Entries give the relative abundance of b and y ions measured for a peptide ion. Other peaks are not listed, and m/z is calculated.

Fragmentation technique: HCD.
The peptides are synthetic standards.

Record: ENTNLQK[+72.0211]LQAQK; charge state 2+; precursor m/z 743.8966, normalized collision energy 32
147.1128	86	y1
244.0928	64	b2
275.1714	73	y2
345.1405	14	b3
346.2085	80	y3
458.2665	6	y7^2
474.2671	76	y4
507.2667	4	b8^2
571.2960	9	b9^2
572.2675	21	b5
587.3511	93	y5
787.4672	75	y6
900.4421	17	b7
915.5258	100	y7
1028.6099	69	y8
1142.6528	36	y9
1243.7004	14	y10
1340.6804	4	b11

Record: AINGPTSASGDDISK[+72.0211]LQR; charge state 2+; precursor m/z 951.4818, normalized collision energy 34
175.1190	19	y1
185.1284	10	b2
299.1714	4	b3
303.1775	12	y2
356.1928	4	b4
416.2616	14	y3
616.3777	8	y4
703.4097	27	y5
773.8890	10	y14^2
816.4938	24	y6
931.5207	29	y7
1046.5476	10	y8
1103.5691	48	y9
1190.6012	100	y10
1261.6383	59	y11
1348.6703	43	y12
1449.7180	18	y13
1546.7708	19	y14
1603.7922	12	y15

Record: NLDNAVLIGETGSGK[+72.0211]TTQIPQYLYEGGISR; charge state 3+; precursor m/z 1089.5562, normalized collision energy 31
175.1190	11	y1
228.1343	3	b2
245.1426	2	y5^2
262.1510	5	y2
343.1612	4	b3
391.1956	1	y7^2
432.2565	2	y4
489.2780	28	y5
528.2413	23	b5
593.2986	6	y10^2
618.3206	10	y6
627.3097	22	b6
641.8250	29	y11^2
698.3670	7	y12^2
740.3937	15	b7
781.3839	22	y7
853.4778	14	b8
894.4680	9	y8
1039.5419	4	b10
1041.5393	1	b20^2
1057.5312	14	y9
1114.5634	7	y20^2
1185.5898	1	y10
1207.5953	2	y22^2
1282.6426	100	y11
1284.6431	11	b13
1395.7267	21	y12
1725.8806	1	y15
1985.0186	3	b19

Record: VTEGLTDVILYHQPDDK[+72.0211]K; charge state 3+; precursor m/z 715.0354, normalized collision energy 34
147.1128	14	y1
201.1234	40	b2
330.1660	7	b3
347.2289	70	y2
387.1874	14	b4
462.2558	15	y3
470.2302	9	y7^2
500.2715	3	b5
551.7618	6	y8^2
577.2828	4	y4
608.3038	9	y9^2
664.8459	12	y10^2
674.3356	100	y5
714.3801	13	y11^2
716.3461	3	b7
771.8936	11	y12^2
802.3941	12	y6
815.4146	1	b8
822.4174	22	y13^2
878.9594	4	y14^2
907.4702	17	y15^2
939.4531	50	y7
971.9915	9	y16^2
1022.5153	5	y17^2
1102.5164	51	y8
1215.6005	51	y9
1328.6844	31	y10
1427.7529	9	y11
1542.7799	7	y12
1643.8275	5	y13